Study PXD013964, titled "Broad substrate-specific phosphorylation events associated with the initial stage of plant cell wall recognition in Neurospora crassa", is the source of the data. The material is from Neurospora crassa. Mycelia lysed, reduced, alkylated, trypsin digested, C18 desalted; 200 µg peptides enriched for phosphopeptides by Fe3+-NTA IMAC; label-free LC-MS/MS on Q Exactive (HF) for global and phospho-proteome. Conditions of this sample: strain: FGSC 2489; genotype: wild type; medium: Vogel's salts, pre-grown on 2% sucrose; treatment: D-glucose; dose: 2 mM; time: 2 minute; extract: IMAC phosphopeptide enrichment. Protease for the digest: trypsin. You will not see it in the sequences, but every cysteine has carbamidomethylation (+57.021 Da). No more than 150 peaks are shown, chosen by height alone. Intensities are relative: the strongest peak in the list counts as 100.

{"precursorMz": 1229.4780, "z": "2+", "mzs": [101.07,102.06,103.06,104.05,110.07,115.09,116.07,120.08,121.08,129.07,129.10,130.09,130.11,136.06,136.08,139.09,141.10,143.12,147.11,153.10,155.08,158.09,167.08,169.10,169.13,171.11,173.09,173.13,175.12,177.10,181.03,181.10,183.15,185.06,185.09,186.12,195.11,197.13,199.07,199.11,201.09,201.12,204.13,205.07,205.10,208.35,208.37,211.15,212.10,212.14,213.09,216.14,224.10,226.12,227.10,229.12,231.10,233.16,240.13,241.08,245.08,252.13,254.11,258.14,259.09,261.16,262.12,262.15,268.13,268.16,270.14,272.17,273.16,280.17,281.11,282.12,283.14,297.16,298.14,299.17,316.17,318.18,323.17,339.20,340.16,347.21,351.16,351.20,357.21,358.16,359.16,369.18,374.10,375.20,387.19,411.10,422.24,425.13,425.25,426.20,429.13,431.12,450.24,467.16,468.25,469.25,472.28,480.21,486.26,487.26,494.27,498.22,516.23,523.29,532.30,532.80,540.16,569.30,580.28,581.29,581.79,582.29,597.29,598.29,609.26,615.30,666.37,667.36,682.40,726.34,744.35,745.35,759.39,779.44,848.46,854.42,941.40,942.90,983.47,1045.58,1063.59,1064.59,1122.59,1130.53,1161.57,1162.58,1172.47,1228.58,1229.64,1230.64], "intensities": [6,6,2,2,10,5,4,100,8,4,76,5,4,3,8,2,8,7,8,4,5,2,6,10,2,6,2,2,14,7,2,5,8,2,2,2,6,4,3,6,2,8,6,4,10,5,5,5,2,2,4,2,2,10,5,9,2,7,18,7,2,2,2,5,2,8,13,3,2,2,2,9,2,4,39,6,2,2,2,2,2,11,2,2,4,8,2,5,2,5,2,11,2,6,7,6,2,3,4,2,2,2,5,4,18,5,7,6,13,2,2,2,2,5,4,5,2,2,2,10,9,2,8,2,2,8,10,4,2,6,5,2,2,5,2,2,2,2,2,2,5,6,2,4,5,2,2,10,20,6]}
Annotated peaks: 281.11 is y2 +FD, 259.09 is b2 +EE, 387.19 is b3 +K, 486.26 is b4 +V, 615.30 is b5 +E, 744.35 is b6 +E, 1130.53 is b9 +KEE, 580.28 is y5-H2O, 241.08 is b2-H2O, 369.18 is b3-H2O, 468.25 is b4-H2O, 597.29 is b5-H2O, 726.34 is b6-H2O, 854.42 is b7-H2O, 983.47 is b8-H2O, 102.06 is a1, 231.10 is a2, 262.12 is internal GFG, 318.18 is internal FGL, 339.20 is internal EKV-H2O, 357.21 is internal EKV, 358.16 is internal VEE, 375.20 is internal GFGL, 467.16 is internal DM[Oxidation]GF, 516.23 is internal EEKE, 104.05 is immonium M, 120.08 is immonium F, 121.08 is immonium F isotope, 282.12 is y2 isotope, 469.25 is b4-H2O isotope, 487.26 is b4 isotope, 598.29 is b5-H2O isotope, 745.35 is b6 isotope
Top candidate: EEKVEEKEES[Phospho]DEDM[Oxidation]GFGLFD, 0.90
PTMs: phosphorylation on S10 and oxidation on M14
Theoretical neutral mass: 2456.9455 Da
Explained intensity: 34%
Measured neutral mass: 2456.941 Da
Residues the ladder does not order: K7-E9, S10-L18, F19-D20